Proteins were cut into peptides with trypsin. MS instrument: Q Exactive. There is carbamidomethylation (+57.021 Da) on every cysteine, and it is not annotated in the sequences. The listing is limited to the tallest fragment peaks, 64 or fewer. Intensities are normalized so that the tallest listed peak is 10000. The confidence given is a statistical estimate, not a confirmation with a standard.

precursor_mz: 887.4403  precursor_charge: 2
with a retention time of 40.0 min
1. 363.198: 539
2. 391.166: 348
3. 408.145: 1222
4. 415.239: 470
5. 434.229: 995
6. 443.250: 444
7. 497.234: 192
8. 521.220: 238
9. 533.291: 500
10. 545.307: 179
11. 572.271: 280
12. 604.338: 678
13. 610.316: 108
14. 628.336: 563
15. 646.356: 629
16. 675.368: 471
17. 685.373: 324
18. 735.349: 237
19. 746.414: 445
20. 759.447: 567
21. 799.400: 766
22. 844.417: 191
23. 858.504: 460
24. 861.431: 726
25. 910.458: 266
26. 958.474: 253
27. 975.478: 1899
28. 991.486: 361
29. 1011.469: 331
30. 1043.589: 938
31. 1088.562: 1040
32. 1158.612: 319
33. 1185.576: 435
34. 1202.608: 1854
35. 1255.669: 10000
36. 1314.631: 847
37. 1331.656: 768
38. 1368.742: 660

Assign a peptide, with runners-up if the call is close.
(pyro)-QIAFENLNDAAAVASEK
Conf.: 0.99
Competing matches: none found

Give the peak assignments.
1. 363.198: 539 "?"
2. 391.166: 348 "?"
3. 408.145: 1222 "?"
4. 415.239: 470 "?"
5. 434.229: 995 "y4"
6. 443.250: 444 "?"
7. 497.234: 192 "?"
8. 521.220: 238 "?"
9. 533.291: 500 "y5"
10. 545.307: 179 "?"
11. 572.271: 280 "b5"
12. 604.338: 678 "y6"
13. 610.316: 108 "?"
14. 628.336: 563 "?"
15. 646.356: 629 "?"
16. 675.368: 471 "y7"
17. 685.373: 324 "?"
18. 735.349: 237 "?"
19. 746.414: 445 "y8"
20. 759.447: 567 "?"
21. 799.400: 766 "b7"
22. 844.417: 191 "y9-NH3"
23. 858.504: 460 "?"
24. 861.431: 726 "y9"
25. 910.458: 266 "?"
26. 958.474: 253 "?"
27. 975.478: 1899 "y10"
28. 991.486: 361 "?"
29. 1011.469: 331 "?"
30. 1043.589: 938 "?"
31. 1088.562: 1040 "y11"
32. 1158.612: 319 "?"
33. 1185.576: 435 "y12-NH3"
34. 1202.608: 1854 "y12"
35. 1255.669: 10000 "?"
36. 1314.631: 847 "y13-NH3"
37. 1331.656: 768 "y13"
38. 1368.742: 660 "?"

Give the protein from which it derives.
Arogenate dehydratase/prephenate dehydratase 2, chloroplastic (ADT2, Q9SSE7), residues 230 to 246; it is shared, with other genes numbering 3.

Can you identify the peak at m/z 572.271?
The ion b5 gives the peak at m/z 572.271; it corresponds to the first 5 residues (QIAFE), charge 1+.

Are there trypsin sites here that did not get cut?
Zero.

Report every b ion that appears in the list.
b5 and b7.